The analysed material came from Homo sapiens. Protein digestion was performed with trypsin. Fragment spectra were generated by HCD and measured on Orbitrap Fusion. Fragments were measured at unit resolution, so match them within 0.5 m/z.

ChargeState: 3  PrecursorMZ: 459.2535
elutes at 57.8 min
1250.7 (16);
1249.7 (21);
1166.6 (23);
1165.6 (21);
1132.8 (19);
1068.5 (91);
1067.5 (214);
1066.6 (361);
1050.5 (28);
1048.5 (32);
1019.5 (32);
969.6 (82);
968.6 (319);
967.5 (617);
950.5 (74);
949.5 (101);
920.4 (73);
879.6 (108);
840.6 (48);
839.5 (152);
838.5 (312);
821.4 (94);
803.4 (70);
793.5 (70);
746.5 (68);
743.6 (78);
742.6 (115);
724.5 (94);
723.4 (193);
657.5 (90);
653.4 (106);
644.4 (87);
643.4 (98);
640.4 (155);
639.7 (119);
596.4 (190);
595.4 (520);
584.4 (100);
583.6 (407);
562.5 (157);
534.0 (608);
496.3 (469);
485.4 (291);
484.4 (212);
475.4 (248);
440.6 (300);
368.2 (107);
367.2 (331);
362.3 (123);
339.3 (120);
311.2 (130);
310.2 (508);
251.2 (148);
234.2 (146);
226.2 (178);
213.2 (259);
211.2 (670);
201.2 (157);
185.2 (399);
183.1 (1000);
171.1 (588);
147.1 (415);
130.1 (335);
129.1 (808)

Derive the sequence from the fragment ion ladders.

A neutral mass of 1374.739 Da follows from the precursor at m/z 459.2535 with charge 3+.

y series, reading in from the C-terminus, initial value water plus a proton (19.018):
y1 147.1: +128.1 = K/Q
y3 367.2: +220.1 = a gap (could be G + Y, in either order)
y4 496.3: +129.1 = E
y5 595.4: +99.1 = V
y6 723.4: +128.0 = K/Q
y7 838.5: +115.1 = D
y8 967.5: +129.0 = E
y10 1165.6: +198.1 = a gap (could be P + T, or V + V, in either order)
How far from the last y ion to MH+? 210.1 = a gap (could be L/I + P, in either order)

b series, read from the N-terminus, beginning at a proton (1.007):
b2 211.2: +210.2 = a gap (could be L/I + P, in either order)
b(n) 653.4: +442.2 = a stretch of undetermined residues

What the steps support is (210.2 Da)(198.1 Da)ED(K/Q)VE(220.1 Da)(K/Q); they leave the rest open.

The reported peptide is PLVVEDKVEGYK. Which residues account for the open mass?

210.2 = PL (calculated 210.137)
198.1 = VV (calculated 198.137)
220.1 = GY (calculated 220.085)
Its calculated mass is 1374.739 Da, and the precursor gives 1374.739.

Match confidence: 99%
What each peak is: y1-H2O at 129.1; y1 at 147.1; a2 at 183.1; b2 at 211.2; y2 or b3 at 310.2; y6^2 at 362.3; y3 at 367.2; y3+i at 368.2; y8-H2O^2 at 475.4; y8^2 at 484.4; y4 at 496.3; y9^2 or b10^2 at 534.0; y10^2 at 583.6; y5 at 595.4; y5+i at 596.4; y11^2 at 639.7; b6 at 653.4; y6 at 723.4; y6+i at 724.5; y7-NH3 at 821.4; y7 at 838.5; y7+i at 839.5; y8-H2O at 949.5; y8 at 967.5; y8+i at 968.6; y9 or b10 at 1066.6; y10 at 1165.6